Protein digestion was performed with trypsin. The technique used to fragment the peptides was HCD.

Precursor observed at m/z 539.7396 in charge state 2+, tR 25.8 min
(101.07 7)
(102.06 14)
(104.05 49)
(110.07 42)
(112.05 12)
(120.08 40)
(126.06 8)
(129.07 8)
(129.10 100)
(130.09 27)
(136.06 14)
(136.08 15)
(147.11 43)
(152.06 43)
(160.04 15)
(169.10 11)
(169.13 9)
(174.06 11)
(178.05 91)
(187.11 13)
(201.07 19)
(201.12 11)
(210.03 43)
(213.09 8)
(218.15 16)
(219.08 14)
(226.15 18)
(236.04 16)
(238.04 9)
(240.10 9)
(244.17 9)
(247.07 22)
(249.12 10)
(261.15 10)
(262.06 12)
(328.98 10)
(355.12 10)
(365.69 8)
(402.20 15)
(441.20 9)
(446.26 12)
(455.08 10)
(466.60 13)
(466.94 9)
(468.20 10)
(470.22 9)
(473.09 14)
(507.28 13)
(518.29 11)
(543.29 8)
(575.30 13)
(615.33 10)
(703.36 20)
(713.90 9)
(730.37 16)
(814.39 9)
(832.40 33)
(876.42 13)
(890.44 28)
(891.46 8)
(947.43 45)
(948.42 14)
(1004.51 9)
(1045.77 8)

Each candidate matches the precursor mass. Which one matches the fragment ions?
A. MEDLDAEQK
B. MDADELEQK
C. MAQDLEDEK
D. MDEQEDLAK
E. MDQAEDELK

Final answer: D, MDEQEDLAK.

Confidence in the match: very strong
Ion assignments: 101.07 (imm Q), 102.06 (imm E), 104.05 (imm M), 129.10 (y1-H2O), 130.09 (y1-NH3), 147.11 (y1), 201.12 (y2-NH3), 218.15 (y2), 219.08 (a2), 247.07 (b2), 446.26 (y4), 575.30 (y5), 703.36 (y6), 814.39 (y7-H2O), 832.40 (y7), 947.43 (y8)